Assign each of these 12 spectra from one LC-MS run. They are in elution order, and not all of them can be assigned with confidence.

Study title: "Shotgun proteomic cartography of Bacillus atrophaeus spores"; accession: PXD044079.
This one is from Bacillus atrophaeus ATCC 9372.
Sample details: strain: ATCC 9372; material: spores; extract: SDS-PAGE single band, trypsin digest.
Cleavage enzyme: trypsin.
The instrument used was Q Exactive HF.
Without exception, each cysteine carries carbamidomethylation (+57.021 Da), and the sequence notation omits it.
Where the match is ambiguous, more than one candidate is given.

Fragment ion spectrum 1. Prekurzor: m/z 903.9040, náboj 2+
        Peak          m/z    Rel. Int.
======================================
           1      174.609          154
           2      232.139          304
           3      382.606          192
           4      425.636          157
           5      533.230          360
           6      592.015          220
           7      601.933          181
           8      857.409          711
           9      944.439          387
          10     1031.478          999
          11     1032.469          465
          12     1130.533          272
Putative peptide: LESGECVSSPQVGEDGR isolated at M+1 (confidence 0.90)
Mods: only the fixed ones
Formula: C71H116N22O31S
Bonds covered: 6 of 16
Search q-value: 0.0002
From protein: N-acetylglutamate synthase (BATR1942_21025, A0ABM5M4M1)
Position in protein: 72-88
Peaks accounted for:
232.139 y2
533.230 y5
857.409 y8
944.439 y9
1031.478 y10
1130.533 y11

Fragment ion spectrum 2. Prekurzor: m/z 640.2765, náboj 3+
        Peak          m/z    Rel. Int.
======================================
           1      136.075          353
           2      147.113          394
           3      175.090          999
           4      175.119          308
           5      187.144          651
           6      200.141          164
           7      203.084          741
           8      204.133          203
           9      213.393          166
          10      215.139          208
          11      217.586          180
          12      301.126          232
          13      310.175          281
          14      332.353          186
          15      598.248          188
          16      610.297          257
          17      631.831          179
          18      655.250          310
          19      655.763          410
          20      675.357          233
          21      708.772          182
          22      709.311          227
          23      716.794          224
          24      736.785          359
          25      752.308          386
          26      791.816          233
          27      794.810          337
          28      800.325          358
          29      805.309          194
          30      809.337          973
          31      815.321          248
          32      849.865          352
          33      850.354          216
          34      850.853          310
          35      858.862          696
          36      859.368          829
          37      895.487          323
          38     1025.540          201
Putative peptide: AMVNAVAGANEQDYHYK with a potassium ion in place of a proton (+37.956 Da); the site is not settled (confidence 0.40)
Peaks accounted for:
136.075 Imm-Y
147.113 y1
175.090 a2
203.084 b2
301.126 internal YH
310.175 y2
610.297 y4
716.794 y12++
752.308 y13++
800.325 y14-H2O++
809.337 y14++
849.865 y15-H2O++
850.354 y15-NH3++
850.853 y15-NH3++ iso1
858.862 y15++
859.368 y15++ iso1

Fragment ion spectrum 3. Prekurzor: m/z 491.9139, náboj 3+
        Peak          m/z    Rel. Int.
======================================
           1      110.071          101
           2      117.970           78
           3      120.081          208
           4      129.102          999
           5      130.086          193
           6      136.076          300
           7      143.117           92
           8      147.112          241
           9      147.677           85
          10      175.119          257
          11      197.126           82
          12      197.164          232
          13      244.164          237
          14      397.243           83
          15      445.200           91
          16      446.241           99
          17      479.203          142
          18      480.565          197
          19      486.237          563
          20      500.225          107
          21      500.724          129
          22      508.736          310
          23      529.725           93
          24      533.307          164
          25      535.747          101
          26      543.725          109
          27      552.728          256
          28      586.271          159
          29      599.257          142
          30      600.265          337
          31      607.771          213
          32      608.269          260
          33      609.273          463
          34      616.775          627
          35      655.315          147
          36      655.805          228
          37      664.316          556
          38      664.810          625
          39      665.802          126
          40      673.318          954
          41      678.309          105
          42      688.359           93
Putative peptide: unknown

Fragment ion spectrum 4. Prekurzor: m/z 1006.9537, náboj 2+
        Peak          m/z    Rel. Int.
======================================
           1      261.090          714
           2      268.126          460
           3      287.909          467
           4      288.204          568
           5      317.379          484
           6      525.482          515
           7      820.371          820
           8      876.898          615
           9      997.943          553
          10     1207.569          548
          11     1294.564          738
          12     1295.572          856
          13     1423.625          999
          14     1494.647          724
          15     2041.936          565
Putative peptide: MEIGSAESAEESDKMEIR isolated at M+1 (confidence 0.90)
Mods: none
Formula: C80H134N22O34S2
Bonds covered: 5 of 17
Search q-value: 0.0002
From protein: Cell shape-determining protein MreB (mreB, A0ABN3ZG78)
Position in protein: 213-230
Peaks accounted for:
261.090 b2
288.204 y2
997.943 precursor-NH3++
1207.569 y10
1423.625 y12
1494.647 y13

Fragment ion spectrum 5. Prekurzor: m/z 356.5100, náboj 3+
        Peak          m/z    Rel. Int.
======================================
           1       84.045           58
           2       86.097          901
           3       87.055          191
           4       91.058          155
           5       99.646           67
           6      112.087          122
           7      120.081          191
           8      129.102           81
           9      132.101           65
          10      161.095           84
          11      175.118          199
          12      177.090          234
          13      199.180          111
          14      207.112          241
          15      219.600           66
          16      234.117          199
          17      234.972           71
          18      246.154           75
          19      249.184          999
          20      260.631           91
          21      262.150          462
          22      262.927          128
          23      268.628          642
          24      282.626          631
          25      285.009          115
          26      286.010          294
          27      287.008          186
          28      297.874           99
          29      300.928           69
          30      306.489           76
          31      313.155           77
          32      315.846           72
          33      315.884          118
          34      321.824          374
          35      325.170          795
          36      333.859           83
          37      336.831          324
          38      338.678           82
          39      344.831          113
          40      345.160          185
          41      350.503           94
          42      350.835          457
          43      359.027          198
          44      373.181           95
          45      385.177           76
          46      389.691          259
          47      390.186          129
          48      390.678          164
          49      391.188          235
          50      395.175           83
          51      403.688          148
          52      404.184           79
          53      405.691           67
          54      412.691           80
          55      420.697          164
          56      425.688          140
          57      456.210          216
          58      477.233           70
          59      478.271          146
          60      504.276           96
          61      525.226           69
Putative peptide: no confident match

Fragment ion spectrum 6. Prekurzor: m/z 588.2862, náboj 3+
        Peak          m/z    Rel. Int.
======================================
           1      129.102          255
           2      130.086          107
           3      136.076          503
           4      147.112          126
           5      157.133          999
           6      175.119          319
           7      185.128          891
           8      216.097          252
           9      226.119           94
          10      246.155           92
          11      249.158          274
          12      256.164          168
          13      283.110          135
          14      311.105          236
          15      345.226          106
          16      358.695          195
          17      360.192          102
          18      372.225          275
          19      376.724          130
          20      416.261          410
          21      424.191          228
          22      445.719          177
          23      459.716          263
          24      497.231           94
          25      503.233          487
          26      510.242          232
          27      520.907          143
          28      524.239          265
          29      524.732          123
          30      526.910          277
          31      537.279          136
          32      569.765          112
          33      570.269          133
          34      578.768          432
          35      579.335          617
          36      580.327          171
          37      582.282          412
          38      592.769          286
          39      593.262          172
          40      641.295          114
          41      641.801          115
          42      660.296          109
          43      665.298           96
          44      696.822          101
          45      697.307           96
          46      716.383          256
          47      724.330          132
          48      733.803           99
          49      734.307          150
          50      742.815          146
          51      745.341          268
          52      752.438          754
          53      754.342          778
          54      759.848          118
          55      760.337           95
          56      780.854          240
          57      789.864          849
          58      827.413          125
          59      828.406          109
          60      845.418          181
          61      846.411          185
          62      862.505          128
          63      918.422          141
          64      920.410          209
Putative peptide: ALAPEIVGEEHYAVAR, carrying a calcium ion in place of two protons (+37.947 Da) at an undetermined site (confidence 0.90)
From protein: ATP synthase subunit beta (atpD, A0ABM5M1Y4)
Position in protein: 353-368
Peaks accounted for:
136.076 Imm-Y
157.133 a2
175.119 y1
185.128 b2
246.155 y2
256.164 b3
345.226 y3
358.695 y6++
416.261 y4
503.233 y13+++
526.910 y14+++
582.282 precursor-H2O+++
592.769 b11++
641.295 y11++
641.801 y11++ iso1
665.298 b12-H2O++
696.822 y12-H2O++
697.307 y12-NH3++
716.383 y6
745.341 y13-H2O++
754.342 y13++
780.854 y14-H2O++
789.864 y14++
827.413 y7-H2O
828.406 y7-NH3
845.418 y7
846.411 y15++
918.422 b9

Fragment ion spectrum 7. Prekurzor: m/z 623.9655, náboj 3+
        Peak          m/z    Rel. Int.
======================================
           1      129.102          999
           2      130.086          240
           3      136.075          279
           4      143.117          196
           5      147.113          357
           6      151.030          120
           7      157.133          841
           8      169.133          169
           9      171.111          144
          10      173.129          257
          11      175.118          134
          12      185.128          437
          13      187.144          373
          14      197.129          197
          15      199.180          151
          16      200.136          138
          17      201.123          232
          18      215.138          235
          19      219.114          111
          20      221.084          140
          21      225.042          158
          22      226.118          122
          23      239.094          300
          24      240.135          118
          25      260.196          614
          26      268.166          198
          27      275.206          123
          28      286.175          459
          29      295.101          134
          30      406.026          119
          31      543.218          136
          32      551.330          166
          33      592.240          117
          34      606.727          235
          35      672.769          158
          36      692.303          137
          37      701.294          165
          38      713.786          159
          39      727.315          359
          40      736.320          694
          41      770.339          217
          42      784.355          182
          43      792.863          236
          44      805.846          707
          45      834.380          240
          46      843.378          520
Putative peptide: ALTIAGSDSSGGAGIQADLK, carrying a calcium ion in place of two protons (+37.947 Da) at an undetermined site (confidence 0.40)
Peaks accounted for:
129.102 y1-H2O
130.086 y1-NH3
143.117 internal GI-CO
147.113 y1
157.133 a2
171.111 internal GI
185.128 b2
187.144 internal LT-CO
197.129 internal LT-H2O
215.138 internal LT
260.196 y2
268.166 b3-H2O
286.175 b3
727.315 y16-H2O++
736.320 y16++
784.355 y17-NH3++
792.863 y17++
834.380 y18-H2O++
843.378 y18++

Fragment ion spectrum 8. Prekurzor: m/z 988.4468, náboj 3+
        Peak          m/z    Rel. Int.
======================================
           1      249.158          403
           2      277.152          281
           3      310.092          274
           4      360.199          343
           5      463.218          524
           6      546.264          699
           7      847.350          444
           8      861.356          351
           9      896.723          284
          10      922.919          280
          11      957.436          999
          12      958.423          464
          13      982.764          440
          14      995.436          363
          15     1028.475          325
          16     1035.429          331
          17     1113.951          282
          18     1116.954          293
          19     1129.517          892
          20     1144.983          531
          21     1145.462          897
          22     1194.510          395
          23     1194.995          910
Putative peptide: IYGEIVGYGSTGDAYHITAPAQDGEGGAR and a potassium ion in place of a proton (+37.956 Da), position not fixed by the fragments (confidence 0.40)
Peaks accounted for:
249.158 a2
277.152 b2
360.199 y4
463.218 b4
546.264 y6
861.356 b16++
957.436 y10
982.764 precursor-NH3+++
1028.475 y11
1129.517 y12
1144.983 y23++
1194.510 y24++

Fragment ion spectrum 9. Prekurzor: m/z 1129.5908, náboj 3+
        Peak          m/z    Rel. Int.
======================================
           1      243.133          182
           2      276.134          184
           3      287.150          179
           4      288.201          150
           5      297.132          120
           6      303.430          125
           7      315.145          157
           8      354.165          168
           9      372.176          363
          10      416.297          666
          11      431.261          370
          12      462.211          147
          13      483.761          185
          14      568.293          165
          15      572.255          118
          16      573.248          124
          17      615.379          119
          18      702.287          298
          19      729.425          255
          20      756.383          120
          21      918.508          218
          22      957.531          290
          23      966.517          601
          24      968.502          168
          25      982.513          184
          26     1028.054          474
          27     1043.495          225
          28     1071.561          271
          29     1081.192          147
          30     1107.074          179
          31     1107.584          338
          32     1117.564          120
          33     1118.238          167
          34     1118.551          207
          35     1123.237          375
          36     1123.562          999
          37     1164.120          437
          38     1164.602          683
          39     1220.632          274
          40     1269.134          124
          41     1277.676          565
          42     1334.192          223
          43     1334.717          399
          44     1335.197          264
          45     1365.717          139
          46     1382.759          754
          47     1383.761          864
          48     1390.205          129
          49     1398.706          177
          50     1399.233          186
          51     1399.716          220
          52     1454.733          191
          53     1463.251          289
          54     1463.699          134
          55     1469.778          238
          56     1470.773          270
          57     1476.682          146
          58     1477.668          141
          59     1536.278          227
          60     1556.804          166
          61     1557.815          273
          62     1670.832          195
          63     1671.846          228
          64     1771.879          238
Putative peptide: QWFQELNLNASPYGTIHSAIALRDEDLRK isolated at M+1 (confidence 0.85)
Mods: none
Formula: C151H233N43O46
Bonds covered: 10 of 28
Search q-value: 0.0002
From protein: Hydrolase (BATR1942_03085, A0ABN3Z6U3)
Position in protein: 175-203
Peaks accounted for:
287.150 a2
297.132 b2-H2O
315.145 b2
416.297 y3
462.211 b3
572.255 b4-H2O
573.248 b4-NH3
702.287 b5-NH3
1028.054 y18++
1071.561 y19++
1107.074 y20++
1107.584 y20++ iso1
1123.237 precursor-H2O+++
1123.562 precursor-NH3+++
1164.120 y21++
1220.632 y22++
1269.134 y23-NH3++
1277.676 y23++
1334.192 y24++
1390.205 y25-NH3++
1536.278 y27++

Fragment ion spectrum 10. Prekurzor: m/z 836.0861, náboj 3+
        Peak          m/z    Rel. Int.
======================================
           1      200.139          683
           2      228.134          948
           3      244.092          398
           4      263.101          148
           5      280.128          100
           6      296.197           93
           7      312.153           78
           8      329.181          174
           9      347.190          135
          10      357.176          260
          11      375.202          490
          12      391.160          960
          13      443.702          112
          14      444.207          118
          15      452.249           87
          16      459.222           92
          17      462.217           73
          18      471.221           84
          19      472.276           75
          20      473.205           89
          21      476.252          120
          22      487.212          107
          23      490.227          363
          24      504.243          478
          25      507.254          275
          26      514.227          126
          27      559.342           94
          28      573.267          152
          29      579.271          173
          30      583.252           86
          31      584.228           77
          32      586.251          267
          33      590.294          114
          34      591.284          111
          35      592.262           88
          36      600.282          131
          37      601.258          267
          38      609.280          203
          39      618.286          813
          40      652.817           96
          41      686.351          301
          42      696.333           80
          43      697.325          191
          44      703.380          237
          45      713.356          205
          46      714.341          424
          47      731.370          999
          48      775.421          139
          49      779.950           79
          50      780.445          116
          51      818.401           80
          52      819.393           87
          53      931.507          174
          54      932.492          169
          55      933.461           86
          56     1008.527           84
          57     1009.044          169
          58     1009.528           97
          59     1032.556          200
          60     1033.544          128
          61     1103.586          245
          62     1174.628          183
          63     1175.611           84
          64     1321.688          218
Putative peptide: M(ox)ED(-h2o)LVKGDDAIFAATGVTDGELLK (confidence 0.20); M(ox)E(-h2o)DLVKGDDAIFAATGVTDGELLK (confidence 0.15)
Positional isomers that this scan does not fully resolve.
Peaks accounted for (best match):
329.181 y6-NH3++
443.702 b8++
444.207 b8++ iso1
559.342 y5
586.251 b5
686.351 a6
696.333 b6-H2O
697.325 b6-NH3
714.341 b6
775.421 y7
931.507 y9
1032.556 y10
1103.586 y11
1174.628 y12
1321.688 y13

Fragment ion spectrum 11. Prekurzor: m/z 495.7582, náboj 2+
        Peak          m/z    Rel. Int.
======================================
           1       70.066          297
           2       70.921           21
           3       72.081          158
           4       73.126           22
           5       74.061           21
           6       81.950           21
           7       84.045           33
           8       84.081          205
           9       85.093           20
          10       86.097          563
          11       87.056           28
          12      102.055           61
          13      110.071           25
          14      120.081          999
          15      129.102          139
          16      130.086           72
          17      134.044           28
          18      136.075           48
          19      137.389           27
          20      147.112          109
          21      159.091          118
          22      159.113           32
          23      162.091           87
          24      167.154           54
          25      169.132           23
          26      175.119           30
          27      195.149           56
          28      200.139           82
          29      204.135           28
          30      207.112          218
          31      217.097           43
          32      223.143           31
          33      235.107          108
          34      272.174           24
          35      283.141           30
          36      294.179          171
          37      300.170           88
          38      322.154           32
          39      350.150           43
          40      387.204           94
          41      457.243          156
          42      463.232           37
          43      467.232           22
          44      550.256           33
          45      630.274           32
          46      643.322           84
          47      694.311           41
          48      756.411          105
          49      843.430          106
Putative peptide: FSLWYFK (confidence 0.99)
Mods: none
Formula: C53H67N9O10
Bonds covered: 6 of 6
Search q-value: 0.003
From protein: Cell wall hydrolase (BATR1942_19960, A0ABM5M444)
Position in protein: 98-104
Peaks accounted for:
84.081 Imm-K-NH3
86.097 Imm-L/I
120.081 Imm-F
129.102 y1-H2O
130.086 y1-NH3
136.075 Imm-Y
147.112 y1
159.091 Imm-W
207.112 a2
217.097 b2-H2O
235.107 b2
272.174 internal LW-CO
294.179 y2
300.170 internal LW
322.154 internal WY-CO
350.150 internal WY
387.204 internal SLW
457.243 y3
463.232 internal LWY
643.322 y4
756.411 y5
843.430 y6

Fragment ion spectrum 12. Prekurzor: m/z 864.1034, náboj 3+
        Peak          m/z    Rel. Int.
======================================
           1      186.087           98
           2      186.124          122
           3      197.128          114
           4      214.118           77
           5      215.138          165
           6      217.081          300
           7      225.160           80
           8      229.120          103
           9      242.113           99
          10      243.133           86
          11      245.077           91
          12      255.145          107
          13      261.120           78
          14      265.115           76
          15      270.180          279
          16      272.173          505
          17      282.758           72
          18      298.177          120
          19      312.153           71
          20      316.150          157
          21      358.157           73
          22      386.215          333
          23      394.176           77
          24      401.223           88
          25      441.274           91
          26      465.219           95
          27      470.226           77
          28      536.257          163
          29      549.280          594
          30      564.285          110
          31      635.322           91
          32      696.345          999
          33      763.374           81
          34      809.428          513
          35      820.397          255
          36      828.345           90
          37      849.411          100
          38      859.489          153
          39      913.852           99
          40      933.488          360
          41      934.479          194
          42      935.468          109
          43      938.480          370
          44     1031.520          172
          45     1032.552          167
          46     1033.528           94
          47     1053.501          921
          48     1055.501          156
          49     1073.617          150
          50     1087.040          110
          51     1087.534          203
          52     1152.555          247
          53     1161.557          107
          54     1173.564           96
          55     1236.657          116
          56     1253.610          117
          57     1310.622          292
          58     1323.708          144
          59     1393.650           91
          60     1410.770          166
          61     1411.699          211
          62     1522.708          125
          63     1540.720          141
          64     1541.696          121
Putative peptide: VAVM(ox)YAGQIVETGTVDEIFYNPR isolated at M+2 (confidence 0.85)
Mods: oxidation on M4
Formula: C116H178N28O37S
Bonds covered: 14 of 22
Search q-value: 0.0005
From protein: Oligopeptide ABC transporter ATP-binding protein (BATR1942_03365, A0ABM5LUV5)
Position in protein: 226-248
Peaks accounted for:
186.087 internal GQ
215.138 internal EI-CO
217.081 internal DE-CO
229.120 internal VE
243.133 internal EI
245.077 internal DE
255.145 y2-NH3
270.180 b3
272.173 y2
316.150 internal TVD
386.215 y3
549.280 y4
696.345 y5
809.428 y6
820.397 y14++
938.480 y7
1031.520 b10-NH3
1053.501 y8
1152.555 y9
1253.610 y10
1310.622 y11
1393.650 y12-H2O
1411.699 y12
1522.708 y13-H2O
1540.720 y13